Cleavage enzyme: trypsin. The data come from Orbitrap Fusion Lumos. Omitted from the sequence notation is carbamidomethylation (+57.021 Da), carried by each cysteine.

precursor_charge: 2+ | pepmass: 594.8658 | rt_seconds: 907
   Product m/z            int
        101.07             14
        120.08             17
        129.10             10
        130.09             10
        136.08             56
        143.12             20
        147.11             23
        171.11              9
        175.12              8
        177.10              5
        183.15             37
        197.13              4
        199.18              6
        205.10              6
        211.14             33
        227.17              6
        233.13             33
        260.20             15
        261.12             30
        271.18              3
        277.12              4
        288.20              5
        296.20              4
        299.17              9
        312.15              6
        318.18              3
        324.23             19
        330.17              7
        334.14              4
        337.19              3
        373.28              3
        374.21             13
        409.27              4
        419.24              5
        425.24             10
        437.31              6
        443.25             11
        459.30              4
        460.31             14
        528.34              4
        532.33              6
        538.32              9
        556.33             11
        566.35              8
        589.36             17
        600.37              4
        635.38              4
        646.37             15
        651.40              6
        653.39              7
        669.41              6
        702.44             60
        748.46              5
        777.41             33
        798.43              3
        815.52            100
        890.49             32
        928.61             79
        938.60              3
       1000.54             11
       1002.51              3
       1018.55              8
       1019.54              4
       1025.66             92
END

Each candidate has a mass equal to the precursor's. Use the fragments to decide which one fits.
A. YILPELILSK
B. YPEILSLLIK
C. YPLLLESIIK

C.

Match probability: 99%
Fragment annotation: y1-H2O at 129.10, y1-NH3 at 130.09, imm(Y) at 136.08, y1 at 147.11, internal PL-CO at 183.15, internal LL-CO at 199.18, internal PL at 211.14, internal LL at 227.17, a2 at 233.13, y2 at 260.20, b2 at 261.12, internal LES-H2O at 312.15, internal PLL at 324.23, internal LES at 330.17, y3 at 373.28, b3 at 374.21, internal PLLL at 437.31, internal LLES at 443.25, y4 at 460.31, internal PLLLE at 566.35, y5 at 589.36, b5 at 600.37, internal PLLLES at 653.39, y6 at 702.44, b7-H2O at 798.43, y7 at 815.52, y8 at 928.61, y9 at 1025.66